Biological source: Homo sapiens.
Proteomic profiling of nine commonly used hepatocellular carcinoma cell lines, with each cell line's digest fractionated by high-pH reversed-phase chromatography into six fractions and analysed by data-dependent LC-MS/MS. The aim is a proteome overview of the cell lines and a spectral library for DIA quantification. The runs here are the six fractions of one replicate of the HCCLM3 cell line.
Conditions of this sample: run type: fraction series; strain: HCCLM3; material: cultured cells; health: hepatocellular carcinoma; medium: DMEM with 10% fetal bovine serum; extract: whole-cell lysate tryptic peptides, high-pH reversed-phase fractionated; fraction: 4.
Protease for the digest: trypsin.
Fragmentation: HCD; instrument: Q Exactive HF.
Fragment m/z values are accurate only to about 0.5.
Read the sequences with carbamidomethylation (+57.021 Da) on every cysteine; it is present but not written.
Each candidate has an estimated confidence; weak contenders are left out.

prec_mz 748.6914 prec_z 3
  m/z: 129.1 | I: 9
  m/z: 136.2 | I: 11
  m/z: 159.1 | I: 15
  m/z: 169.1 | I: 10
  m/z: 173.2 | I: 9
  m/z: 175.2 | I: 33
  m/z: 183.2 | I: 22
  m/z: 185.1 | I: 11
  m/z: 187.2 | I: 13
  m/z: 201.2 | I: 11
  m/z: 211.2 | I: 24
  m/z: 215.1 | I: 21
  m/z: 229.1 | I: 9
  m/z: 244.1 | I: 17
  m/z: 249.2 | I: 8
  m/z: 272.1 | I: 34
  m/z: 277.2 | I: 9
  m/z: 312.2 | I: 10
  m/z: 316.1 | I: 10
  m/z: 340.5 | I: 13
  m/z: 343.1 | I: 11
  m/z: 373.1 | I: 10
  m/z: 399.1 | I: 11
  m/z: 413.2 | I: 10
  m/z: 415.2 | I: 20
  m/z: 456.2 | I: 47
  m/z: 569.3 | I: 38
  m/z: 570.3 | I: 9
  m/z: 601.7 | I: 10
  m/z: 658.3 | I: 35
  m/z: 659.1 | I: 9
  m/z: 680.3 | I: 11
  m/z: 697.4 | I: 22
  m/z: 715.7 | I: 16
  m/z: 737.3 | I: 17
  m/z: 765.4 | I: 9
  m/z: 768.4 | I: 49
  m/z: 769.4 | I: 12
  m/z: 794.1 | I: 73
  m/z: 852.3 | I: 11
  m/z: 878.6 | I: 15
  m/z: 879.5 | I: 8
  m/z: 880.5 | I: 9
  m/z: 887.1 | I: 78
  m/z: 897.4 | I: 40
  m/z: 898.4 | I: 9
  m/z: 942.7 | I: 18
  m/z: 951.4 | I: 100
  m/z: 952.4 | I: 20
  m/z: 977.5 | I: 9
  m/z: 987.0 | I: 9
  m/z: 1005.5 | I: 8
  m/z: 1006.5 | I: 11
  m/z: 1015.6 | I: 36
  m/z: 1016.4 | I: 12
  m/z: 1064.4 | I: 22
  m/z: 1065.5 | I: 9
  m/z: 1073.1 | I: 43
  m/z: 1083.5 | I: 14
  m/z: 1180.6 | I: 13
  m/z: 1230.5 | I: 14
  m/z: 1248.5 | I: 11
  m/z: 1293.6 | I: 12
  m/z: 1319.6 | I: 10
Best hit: VDGAEWGVDLPSVEAQLGSHR with a sodium ion in place of a proton (+21.982 Da); the site is not settled (prob. 90%)
Protein's organism: Homo sapiens; Neutral mass: 2243.052 Da
Labelled peaks: 951.4 y17(2+) or b9, 887.1 y16(2+), 794.1 y15(2+), 768.4 y7, 456.2 y4, 1073.1 y20(2+), 897.4 y8, 569.3 y5, 1015.6 y19(2+), 658.3 b6 or y18(3+), 272.1 b3, 175.2 y1, 1064.4 b10, 697.4 y6, 215.1 b2, 244.1 a3, 715.7 y13(2+) or y20(3+), 159.1 immonium W, 1230.5 b12-H2O, 1083.5 y10, 187.2 a2, 1180.6 y11, 1293.6 y12, 769.4 y7 iso1, 1248.5 b12, 343.1 b4, 680.3 y6-NH3, 399.1 y3, 1006.5 y19-H2O(2+), 312.2 y2, 898.4 y8 iso1, 570.3 y5 iso1, 765.4 y14(2+) or b15-H2O(2+), 1065.5 b10 iso1, 987.0 y18(2+), 880.5 y8-NH3